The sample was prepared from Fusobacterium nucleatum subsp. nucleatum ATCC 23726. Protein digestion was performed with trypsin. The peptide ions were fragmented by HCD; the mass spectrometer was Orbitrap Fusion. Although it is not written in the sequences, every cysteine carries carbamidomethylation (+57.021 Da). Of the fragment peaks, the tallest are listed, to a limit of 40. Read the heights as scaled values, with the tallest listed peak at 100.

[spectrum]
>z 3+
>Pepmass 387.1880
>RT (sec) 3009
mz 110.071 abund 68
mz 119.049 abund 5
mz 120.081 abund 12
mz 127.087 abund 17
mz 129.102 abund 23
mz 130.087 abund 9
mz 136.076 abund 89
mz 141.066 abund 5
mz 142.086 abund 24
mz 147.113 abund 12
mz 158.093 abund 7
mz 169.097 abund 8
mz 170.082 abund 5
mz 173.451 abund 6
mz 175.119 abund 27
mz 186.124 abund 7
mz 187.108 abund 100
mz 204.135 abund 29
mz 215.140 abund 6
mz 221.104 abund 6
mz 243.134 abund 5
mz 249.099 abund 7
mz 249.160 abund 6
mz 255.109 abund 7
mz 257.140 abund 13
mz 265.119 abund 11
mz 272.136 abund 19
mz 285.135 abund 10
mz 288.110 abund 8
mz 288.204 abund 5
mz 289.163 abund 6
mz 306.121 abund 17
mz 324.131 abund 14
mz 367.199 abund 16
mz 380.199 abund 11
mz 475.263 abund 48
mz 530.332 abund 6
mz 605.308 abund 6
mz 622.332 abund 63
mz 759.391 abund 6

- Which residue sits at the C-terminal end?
  R, arginine.

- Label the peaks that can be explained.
  y1 = 175.119; y2 = 289.163; y4 = 475.263; y5 = 622.332; y6 = 759.391; y6++ = 380.199; y1-NH3 = 158.093; y2-NH3 = 272.136; y5-NH3 = 605.308; a2 = 187.108; HF-CO internal = 257.140; HF internal = 285.135; GEH-H2O internal = 306.121; GEH internal = 324.131; imm. H = 110.071; imm. F = 120.081

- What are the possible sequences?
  {"DVGEHFSVNR": 0.99}